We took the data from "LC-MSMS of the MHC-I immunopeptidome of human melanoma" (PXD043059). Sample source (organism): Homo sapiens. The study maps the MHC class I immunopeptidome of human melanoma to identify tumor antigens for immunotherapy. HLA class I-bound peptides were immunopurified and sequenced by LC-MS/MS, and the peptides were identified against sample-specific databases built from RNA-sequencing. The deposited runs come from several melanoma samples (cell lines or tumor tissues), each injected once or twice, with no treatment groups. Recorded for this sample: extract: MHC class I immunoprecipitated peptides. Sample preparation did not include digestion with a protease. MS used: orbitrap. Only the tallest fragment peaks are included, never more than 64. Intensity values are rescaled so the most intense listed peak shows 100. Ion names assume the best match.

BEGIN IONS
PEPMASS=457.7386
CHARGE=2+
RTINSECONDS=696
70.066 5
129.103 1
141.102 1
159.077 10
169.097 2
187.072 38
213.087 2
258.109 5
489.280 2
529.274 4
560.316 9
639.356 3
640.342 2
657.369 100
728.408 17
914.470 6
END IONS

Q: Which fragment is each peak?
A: [(489.28, "y4"), (560.32, "y5"), (657.37, "y6"), (728.41, "y7"), (187.07, "b2"), (258.11, "b3"), (129.10, "y1-H2O"), (639.36, "y6-H2O"), (640.34, "y6-NH3"), (159.08, "a2"), (914.47, "p"), (141.10, "internal AP-CO"), (169.10, "internal AP"), (70.07, "imm(P)")]

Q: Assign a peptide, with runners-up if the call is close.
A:
#1 DAAPAERGK	high

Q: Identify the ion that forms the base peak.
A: At m/z 657.369: y6, corresponding to the last 6 residues (PAERGK), charge 1+.